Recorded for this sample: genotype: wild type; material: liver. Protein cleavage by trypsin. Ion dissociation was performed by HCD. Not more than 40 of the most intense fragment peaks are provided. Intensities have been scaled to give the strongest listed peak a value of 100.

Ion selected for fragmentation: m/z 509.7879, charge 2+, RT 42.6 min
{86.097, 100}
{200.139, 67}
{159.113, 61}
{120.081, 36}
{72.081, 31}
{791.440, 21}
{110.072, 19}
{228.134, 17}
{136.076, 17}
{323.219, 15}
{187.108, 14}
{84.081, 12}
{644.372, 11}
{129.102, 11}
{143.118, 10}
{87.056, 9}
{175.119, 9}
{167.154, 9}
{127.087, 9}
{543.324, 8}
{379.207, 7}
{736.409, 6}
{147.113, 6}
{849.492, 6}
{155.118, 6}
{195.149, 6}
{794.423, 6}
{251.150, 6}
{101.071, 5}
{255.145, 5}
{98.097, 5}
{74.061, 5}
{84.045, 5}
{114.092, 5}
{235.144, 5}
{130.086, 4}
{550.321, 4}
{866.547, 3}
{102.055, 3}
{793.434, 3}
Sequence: [Carbamidomethyl]-GLFTGLTPR
ID confidence: 65%
Alternative assignments: n/a
Precursor neutral mass: 1017.561 Da
Marked peaks:
{86.097, 100} <L/I immonium>
{200.139, 67} <a2>
{159.113, 61} <?>
{120.081, 36} <F immonium>
{72.081, 31} <?>
{791.440, 21} <y7>
{110.072, 19} <?>
{228.134, 17} <b2>
{136.076, 17} <?>
{323.219, 15} <?>
{187.108, 14} <?>
{84.081, 12} <?>
{644.372, 11} <y6>
{129.102, 11} <?>
{143.118, 10} <?>
{87.056, 9} <a1>
{175.119, 9} <y1>
{167.154, 9} <?>
{127.087, 9} <?>
{543.324, 8} <y5>
{379.207, 7} <?>
{736.409, 6} <?>
{147.113, 6} <?>
{849.492, 6} <?>
{155.118, 6} <?>
{195.149, 6} <?>
{794.423, 6} <?>
{251.150, 6} <?>
{101.071, 5} <?>
{255.145, 5} <y2-NH3>
{98.097, 5} <?>
{74.061, 5} <T immonium>
{84.045, 5} <?>
{114.092, 5} <?>
{235.144, 5} <y4-NH3(2+)>
{130.086, 4} <?>
{550.321, 4} <?>
{866.547, 3} <?>
{102.055, 3} <?>
{793.434, 3} <?>